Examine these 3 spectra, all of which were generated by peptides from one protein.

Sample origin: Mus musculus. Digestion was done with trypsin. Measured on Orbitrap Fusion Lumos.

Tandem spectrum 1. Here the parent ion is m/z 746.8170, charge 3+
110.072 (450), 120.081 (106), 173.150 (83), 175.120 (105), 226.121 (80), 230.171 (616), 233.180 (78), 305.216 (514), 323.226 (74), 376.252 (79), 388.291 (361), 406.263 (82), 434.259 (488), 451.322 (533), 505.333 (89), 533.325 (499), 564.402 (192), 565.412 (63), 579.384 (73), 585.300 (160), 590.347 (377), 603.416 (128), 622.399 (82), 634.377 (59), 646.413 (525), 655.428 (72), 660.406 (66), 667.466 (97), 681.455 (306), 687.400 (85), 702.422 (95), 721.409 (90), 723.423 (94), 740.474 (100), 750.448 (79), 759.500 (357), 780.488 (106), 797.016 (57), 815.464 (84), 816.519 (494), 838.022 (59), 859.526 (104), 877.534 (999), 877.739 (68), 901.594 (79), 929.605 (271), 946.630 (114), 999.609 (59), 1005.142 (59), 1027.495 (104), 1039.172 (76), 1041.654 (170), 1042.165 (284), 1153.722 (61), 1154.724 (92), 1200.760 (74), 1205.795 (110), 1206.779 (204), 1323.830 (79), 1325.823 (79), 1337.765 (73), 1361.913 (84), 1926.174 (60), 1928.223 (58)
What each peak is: y(1) = 451.322; y(2) = 564.402; y(4) = 780.488; y(5) = 877.534; y(6)(2+) = 655.428; y(8)(2+) = 740.474; y(9)(2+) = 797.016; b(1) = 434.259; b(2) = 533.325; b(3) = 646.413; b(4) = 759.500; b(5) = 816.519; b(6) = 929.605; b(7) = 1361.913; b(7)(2+) = 681.455; b(10)(2+) = 838.022; y(5)-H2O = 859.526; a(1) = 406.263; a(2) = 505.333; internal GLK[TMTpro] = 603.416; whole tag = 305.216
Possible peptides:
1) [TMTpro]-EVLLGLK[TMTpro]PSEIK[TMTpro] 0.99

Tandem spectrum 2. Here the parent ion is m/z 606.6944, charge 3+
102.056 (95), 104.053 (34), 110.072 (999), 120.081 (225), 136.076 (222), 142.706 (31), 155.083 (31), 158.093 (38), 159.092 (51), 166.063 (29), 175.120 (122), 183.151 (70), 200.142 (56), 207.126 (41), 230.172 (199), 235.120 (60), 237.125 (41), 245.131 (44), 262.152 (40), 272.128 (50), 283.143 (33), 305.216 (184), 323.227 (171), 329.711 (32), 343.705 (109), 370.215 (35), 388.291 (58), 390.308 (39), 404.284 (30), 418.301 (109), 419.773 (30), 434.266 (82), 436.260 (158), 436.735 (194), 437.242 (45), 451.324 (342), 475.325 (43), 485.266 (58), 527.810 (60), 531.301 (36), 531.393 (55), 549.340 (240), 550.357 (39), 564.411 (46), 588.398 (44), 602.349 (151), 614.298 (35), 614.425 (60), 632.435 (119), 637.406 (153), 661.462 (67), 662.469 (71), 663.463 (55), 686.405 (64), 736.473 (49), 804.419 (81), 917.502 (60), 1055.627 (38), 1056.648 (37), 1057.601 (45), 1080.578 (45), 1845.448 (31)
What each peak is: y(1) = 451.324; y(2) = 637.406; y(3) = 736.473; b(1) = 436.260; b(2) = 549.340; b(3) = 686.405; b(3)(2+) = 343.705; b(5)(2+) = 436.735; b(6)(2+) = 485.266; internal GP = 155.083; immonium E = 102.056; immonium M = 104.053; immonium H = 110.072; immonium W = 159.092; whole tag = 305.216
Possible peptides:
1) [TMTpro]-MIHEGPLVWK[TMTpro] 0.99

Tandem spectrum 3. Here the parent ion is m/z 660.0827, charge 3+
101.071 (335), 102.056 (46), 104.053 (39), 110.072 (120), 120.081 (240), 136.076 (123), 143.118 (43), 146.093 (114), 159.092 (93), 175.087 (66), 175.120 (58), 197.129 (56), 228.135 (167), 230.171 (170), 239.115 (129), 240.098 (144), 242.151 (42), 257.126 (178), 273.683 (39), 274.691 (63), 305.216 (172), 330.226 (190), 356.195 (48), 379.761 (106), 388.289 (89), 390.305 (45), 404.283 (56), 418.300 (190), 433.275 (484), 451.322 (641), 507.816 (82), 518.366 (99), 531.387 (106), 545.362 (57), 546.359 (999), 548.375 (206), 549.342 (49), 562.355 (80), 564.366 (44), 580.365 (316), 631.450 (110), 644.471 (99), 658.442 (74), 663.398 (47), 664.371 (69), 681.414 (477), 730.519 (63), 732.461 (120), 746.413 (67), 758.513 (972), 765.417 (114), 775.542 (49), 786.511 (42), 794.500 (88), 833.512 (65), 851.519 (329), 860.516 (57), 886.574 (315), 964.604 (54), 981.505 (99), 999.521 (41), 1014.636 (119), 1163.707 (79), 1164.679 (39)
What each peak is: y(1) = 451.322; y(2) = 580.365; y(3) = 681.414; y(4) = 794.500; y(5) = 851.519; y(6) = 964.604; b(1) = 433.275; b(2) = 546.359; b(4) = 758.513; b(5) = 886.574; b(6) = 1014.636; y(2)-H2O = 562.355; y(3)-H2O = 663.398; y(5)-H2O = 833.512; a(2) = 518.366; a(3) = 631.450; a(4) = 730.519; internal VQ = 228.135; internal QL = 242.151; internal QQ = 257.126; internal VQQ = 356.195; immonium Q = 101.071; immonium E = 102.056; whole tag = 305.216
Possible peptides:
1) [TMTpro]-QLLVQQLGLTEK[TMTpro] 0.99

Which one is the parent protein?
Rho guanine nucleotide exchange factor 12 (Arhgef12, Q8R4H2).